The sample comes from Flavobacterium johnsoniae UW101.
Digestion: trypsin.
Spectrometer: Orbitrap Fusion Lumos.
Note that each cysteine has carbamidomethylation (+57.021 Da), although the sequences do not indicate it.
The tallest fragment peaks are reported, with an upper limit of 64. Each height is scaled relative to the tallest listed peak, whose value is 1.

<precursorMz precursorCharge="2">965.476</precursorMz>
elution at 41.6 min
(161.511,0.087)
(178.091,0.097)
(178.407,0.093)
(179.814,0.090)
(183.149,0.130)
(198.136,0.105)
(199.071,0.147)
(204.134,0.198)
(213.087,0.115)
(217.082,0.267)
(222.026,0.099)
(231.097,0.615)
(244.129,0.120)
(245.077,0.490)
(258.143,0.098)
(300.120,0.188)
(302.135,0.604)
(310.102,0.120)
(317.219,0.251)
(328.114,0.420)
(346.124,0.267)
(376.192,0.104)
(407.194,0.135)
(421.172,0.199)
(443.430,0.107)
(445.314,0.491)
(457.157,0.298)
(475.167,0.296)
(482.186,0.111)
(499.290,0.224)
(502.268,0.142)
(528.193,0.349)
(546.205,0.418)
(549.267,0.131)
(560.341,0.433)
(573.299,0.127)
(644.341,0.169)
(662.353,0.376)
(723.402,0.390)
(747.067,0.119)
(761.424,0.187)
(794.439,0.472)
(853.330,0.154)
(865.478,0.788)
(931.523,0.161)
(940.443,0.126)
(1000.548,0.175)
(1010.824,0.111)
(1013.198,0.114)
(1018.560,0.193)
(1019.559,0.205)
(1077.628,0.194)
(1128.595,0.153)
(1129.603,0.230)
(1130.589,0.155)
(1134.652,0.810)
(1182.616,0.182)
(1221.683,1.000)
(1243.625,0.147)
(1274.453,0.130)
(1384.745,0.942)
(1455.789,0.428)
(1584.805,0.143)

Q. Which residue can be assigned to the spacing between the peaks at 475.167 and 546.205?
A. The peaks are 71.038 apart, matching alanine (A) with residue mass 71.037.

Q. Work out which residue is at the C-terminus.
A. K = lysine.

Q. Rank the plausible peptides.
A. N(deam)ETEAYSGLVAAYDKLGK
Confidence: 0.98

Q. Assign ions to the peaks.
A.
* 204.134 = y2
* 213.087 = int. ET-H2O
* 217.082 = a2
* 231.097 = int. ET
* 244.129 = int. DK
* 245.077 = b2
* 258.143 = int. SGL
* 302.135 = int. TEA
* 317.219 = y3
* 328.114 = b3-H2O
* 346.124 = b3
* 407.194 = int. YDK
* 421.172 = int. AAYD
* 445.314 = y4
* 457.157 = b4-H2O
* 475.167 = b4
* 528.193 = b5-H2O
* 546.205 = b5
* 560.341 = y5
* 723.402 = y6
* 794.439 = y7
* 865.478 = y8
* 1077.628 = y10
* 1134.652 = y11
* 1221.683 = y12
* 1384.745 = y13
* 1455.789 = y14